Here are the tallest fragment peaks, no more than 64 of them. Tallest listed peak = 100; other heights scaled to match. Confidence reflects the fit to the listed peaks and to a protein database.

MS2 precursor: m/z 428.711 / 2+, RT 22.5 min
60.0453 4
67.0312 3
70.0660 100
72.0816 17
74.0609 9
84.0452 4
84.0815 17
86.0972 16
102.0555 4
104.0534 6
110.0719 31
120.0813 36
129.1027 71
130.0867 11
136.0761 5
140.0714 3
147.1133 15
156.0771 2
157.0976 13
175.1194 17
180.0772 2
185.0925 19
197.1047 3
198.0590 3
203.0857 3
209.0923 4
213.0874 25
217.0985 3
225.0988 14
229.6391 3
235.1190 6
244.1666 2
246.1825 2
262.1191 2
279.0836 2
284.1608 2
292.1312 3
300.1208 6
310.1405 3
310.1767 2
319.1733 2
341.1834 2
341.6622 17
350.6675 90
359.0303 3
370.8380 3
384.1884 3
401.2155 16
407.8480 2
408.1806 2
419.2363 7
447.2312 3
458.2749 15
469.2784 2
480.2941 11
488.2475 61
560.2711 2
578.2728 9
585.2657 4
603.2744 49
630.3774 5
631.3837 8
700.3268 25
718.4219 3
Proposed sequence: GVPDSPER
Chance of being right: 99%
Explained intensity: 65%; Bonds covered: 5 of 7; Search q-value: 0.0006; Source protein: Glutamate decarboxylase 1 (Gad1, P48318); Precursor neutral mass: 855.407 Da; Order taken from the database: G1-V2, P6-E7
Peak annotations:
| m/z | ion |
|---|---|
| 70.0660 | imm P |
| 350.6675 | y6^2 |
| 129.1027 | a2 |
| 488.2475 | y4 |
| 603.2744 | y5 |
| 700.3268 | y6 |
| 213.0874 | int. PD |
| 185.0925 | int. SP |
| 72.0816 | imm V |
| 341.6622 | y6-H2O^2 |
| 175.1194 | y1 |
| 401.2155 | y3 |
| 157.0976 | b2 |
| 300.1208 | int. PDS |
| 84.0452 | imm E-H2O |
| 585.2657 | y5-H2O |
| 102.0555 | imm E |
| 60.0453 | imm S |
| 384.1884 | y3-NH3 |

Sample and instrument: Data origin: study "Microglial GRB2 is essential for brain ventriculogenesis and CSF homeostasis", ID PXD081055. Sample species: Mus musculus. Experimental condition: material: whole brain; genotype: wild type (Grb2 fl/fl control). The protease used was trypsin. Instrument used: Q Exactive Plus. Fragmentation used: HCD.